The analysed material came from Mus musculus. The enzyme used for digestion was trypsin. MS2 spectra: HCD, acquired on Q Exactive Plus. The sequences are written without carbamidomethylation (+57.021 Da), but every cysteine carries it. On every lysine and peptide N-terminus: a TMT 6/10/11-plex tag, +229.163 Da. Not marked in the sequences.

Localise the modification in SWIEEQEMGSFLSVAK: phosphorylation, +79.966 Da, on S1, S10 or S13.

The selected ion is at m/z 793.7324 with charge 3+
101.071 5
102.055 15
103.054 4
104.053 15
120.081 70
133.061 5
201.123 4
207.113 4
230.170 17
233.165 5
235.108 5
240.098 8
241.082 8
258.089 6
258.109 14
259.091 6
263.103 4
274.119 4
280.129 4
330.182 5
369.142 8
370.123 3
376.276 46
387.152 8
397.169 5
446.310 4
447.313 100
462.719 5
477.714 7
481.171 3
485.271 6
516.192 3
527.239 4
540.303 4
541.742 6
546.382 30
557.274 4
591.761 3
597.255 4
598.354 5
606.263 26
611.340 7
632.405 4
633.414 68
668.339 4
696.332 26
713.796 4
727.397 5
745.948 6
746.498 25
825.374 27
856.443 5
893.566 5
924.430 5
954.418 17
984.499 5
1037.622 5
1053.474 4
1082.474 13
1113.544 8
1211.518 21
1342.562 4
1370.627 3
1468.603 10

Site = S1; peptide = S[Phospho]WIEEQEMGSFLSVAK. The assignment to S1 agrees with b3 at 696.332, b4 at 825.374 and b7 at 1211.518, while the assignment to S10 does not. On the basis of y4 at 633.414, b3 at 696.332 and b4 at 825.374, the site that fits is S1, not S13.

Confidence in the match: very strong, 99%
Peak labels: 101.07 (immonium Q), 102.06 (immonium E), 104.05 (immonium M), 120.08 (immonium F), 201.12 (int LS), 207.11 (int SF-CO), 230.17 (intact tag), 235.11 (int SF), 240.10 (int EQ-H2O), 241.08 (int EE-H2O), 258.11 (int EQ), 259.09 (int EE), 369.14 (int EEQ-H2O), 376.28 (y1), 387.15 (int EEQ), 397.17 (b1), 447.31 (y2), 485.27 (b2-H3PO4), 516.19 (int EEQE), 546.38 (y3), 598.35 (b3-H3PO4), 633.41 (y4), 668.34 (a3), 696.33 (b3), 727.40 (b4-H3PO4), 746.50 (y5), 825.37 (b4), 856.44 (b5-H3PO4), 893.57 (y6), 954.42 (b5), 984.50 (b6-H3PO4), 1037.62 (y8), 1082.47 (b6), 1113.54 (b7-H3PO4), 1211.52 (b7), 1342.56 (b8), 1468.60 (b10-H2O)